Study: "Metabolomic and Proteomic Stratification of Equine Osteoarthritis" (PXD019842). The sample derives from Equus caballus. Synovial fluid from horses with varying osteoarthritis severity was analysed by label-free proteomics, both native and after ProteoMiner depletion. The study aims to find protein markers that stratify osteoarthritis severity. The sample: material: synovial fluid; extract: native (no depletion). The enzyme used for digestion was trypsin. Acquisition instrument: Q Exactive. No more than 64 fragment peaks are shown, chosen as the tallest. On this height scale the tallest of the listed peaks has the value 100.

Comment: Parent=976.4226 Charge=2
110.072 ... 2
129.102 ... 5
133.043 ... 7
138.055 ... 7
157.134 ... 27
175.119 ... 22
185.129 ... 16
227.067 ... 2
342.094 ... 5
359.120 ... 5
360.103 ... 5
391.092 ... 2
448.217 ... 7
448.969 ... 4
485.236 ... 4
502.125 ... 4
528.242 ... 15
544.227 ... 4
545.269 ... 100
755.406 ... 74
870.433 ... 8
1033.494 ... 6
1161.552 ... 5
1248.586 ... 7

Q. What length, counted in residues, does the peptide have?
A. The peptide has 17 residues.

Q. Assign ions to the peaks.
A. y1 +R (175.119), y4 +GSE (448.217), y5 +P (545.269), y7 +PI (755.406), y8 +D (870.433), y9 +Y (1033.494), y10 +Q (1161.552), y11 +S (1248.586), b2 +AI (185.129), b5 +EDD (544.227), y5-NH3 (528.242), a2 (157.134), internal-EDD-H2O (342.094), internal-EDD (360.103), internal-DDC[Carbamidomethyl] (391.092), imm C(cam) (133.043)

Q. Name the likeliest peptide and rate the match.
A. AIEDDC[Carbamidomethyl]SQYDPIPGSER
Posterior probability: 0.99

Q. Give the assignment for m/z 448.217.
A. The peak at m/z 448.217 belongs to y4, i.e. the last 4 residues (GSER), charge 1+.

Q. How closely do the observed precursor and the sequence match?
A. That is an error of +2.1 ppm, since the calculated m/z is 976.4205.

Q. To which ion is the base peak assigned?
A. The annotation at m/z 545.269 is y5, which stands for the last 5 residues (PGSER), charge 1+.